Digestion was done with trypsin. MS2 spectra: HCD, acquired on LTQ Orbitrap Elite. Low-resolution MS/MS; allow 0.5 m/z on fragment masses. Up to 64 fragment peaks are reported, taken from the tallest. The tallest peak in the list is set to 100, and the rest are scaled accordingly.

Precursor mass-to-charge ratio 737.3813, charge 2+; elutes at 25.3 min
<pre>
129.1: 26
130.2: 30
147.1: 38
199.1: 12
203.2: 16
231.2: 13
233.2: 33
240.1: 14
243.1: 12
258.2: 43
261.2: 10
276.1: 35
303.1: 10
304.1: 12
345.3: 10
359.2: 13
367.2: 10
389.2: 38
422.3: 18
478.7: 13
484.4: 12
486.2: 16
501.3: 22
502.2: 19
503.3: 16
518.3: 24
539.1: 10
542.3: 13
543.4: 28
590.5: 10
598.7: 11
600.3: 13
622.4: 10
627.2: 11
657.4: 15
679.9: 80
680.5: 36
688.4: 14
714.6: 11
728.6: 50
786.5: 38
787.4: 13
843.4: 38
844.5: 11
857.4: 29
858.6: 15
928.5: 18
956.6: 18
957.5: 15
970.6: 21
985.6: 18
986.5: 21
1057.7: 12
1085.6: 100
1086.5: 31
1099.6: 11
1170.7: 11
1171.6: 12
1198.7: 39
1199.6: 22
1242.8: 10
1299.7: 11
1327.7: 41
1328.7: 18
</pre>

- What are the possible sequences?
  {"DSRGQIEGIEIEK": 0.99}

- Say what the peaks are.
  129.1,y1-H2O
130.2,y1-NH3
147.1,y1
203.2,b2
258.2,y2-H2O
276.1,y2
359.2,b3
389.2,y3
422.3,b8++
501.3,y4-NH3
518.3,y4
543.4,b10++
657.4,b6
679.9,y12++
688.4,y6
728.6,precursor-H2O++
786.5,b7
787.4,b7 isotope
843.4,b8
844.5,b8 isotope
928.5,a9
956.6,b9
1085.6,b10
1086.5,b10 isotope
1170.7,a11
1198.7,b11
1199.6,b11 isotope
1299.7,a12
1327.7,b12
1328.7,b12 isotope

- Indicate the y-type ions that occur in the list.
  y1, y2, y3, y4, y6 and y12.